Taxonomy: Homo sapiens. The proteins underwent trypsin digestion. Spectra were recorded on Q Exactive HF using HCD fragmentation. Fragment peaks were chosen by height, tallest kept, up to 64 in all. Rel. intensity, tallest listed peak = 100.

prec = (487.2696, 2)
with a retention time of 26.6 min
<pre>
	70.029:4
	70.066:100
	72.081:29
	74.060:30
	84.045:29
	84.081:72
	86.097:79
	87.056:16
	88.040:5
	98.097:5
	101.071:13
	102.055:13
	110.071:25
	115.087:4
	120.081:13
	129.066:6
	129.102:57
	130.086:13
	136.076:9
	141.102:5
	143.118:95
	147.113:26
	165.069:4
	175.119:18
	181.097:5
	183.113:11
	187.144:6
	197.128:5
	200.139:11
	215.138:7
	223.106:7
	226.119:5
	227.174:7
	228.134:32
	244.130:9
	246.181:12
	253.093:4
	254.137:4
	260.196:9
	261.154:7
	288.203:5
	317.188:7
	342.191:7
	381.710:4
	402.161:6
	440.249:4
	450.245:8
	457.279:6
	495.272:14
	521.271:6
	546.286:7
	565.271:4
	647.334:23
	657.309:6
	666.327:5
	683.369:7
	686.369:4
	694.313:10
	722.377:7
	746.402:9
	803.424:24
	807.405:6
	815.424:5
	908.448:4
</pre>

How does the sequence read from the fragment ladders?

Precursor at m/z 487.2696 and 2+, hence neutral mass 972.525 Da.

y fragments, read from the C-terminus, starting with one water and one proton (19.018):
y1 147.113: +128.095 = K
y2 246.181: +99.068 = V
y(n) 546.286: +300.105 = possibly H + Y, or N + W
y(n) 647.334: +101.048 = T
y(n) 746.402: +99.068 = V
y(n) 803.424: +57.022 = G
MH+ - last y ion: 170.11 = L/I with the terminal +57.02

Combined: (cam)-LGVT<gap 300.105>VK. These steps give only the mass of each gap. I and L are not distinguished.

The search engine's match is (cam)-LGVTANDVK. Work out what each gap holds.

AND weighs 300.107, for the gap of 300.105.
The peptide's calculated mass is 972.524 Da.

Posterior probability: 85%
Labelled peaks:
147.113 → y1 +K
246.181 → y2 +V
546.286 → y5 +AND
647.334 → y6 +T
746.402 → y7 +V
803.424 → y8 +G
228.134 → b2 +(cam)-LG
129.102 → y1-18
130.086 → y1-17
143.118 → a1
200.139 → a2
402.161 → int. TAND
72.081 → V immonium
74.060 → T immonium
84.081 → K-17 immonium
86.097 → L/I immonium
87.056 → N immonium
88.040 → D immonium